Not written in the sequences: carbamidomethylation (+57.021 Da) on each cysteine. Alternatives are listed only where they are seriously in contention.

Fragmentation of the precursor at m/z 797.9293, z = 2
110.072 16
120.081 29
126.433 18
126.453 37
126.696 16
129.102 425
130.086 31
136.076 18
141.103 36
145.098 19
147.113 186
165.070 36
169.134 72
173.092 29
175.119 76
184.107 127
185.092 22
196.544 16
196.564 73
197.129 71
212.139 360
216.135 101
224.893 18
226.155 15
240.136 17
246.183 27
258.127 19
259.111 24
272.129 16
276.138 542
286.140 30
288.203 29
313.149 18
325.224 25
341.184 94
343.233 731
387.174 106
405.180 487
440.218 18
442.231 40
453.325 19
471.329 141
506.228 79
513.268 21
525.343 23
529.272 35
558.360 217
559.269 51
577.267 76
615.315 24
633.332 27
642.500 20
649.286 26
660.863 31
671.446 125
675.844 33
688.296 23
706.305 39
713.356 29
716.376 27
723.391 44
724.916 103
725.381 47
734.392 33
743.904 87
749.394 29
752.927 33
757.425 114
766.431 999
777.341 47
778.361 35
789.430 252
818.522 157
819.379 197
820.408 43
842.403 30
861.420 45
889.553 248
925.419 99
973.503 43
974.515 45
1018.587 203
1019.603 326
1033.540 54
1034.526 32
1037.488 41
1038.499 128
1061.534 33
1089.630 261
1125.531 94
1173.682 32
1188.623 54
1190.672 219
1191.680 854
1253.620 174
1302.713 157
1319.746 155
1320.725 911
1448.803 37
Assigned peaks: 120.081 (imm. F) | 129.102 (y1-H2O) | 130.086 (y1-NH3) | 147.113 (y1) | 212.139 (b2-CH4SO) | 246.183 (y2) | 258.127 (b2-H2O) | 259.111 (b2-NH3) | 276.138 (b2) | 325.224 (y3-H2O) | 341.184 (b3-CH4SO) | 343.233 (y3) | 387.174 (b3-H2O) | 405.180 (b3) | 442.231 (b4-CH4SO) | 471.329 (y4) | 506.228 (b4) | 513.268 (b5-CH4SO) | 558.360 (y5) | 577.267 (b5) | 671.446 (y6) | 688.296 (b6-H2O) | 706.305 (b6) | 716.376 (b13-NH3 2+) | 777.341 (b7) | 789.430 (parent-NH3 2+) | 818.522 (y7) | 889.553 (y8) | 973.503 (b9-CH4SO) | 1018.587 (y9) | 1037.488 (b9) | 1089.630 (y10) | 1188.623 (b11-CH4SO) | 1190.672 (y11) | 1302.713 (y12-NH3)
Peptide: M[Oxidation]KETAEAFLSKPVK (99%)
Chemical formula: C71H119N17O22S
Source protein: Iron-sulfur cluster biogenesis chaperone, mitochondrial (SMACR_03781, A0A8S8ZHR6)
Residues: 166-179
Species: Sordaria macrospora
Neutral mass: 1593.844 Da
Residues the ladder does not order: M1-K2

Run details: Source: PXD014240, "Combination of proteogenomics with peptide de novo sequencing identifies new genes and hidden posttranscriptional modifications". Source organism: Sordaria macrospora. The sample: strain: R19027 (wild type); genotype: wild type; genome: PRJNA391581; material: mycelium; time: 7 days; medium: BMM liquid medium; method: trypsin digestion, pH 8. Proteins were digested with trypsin.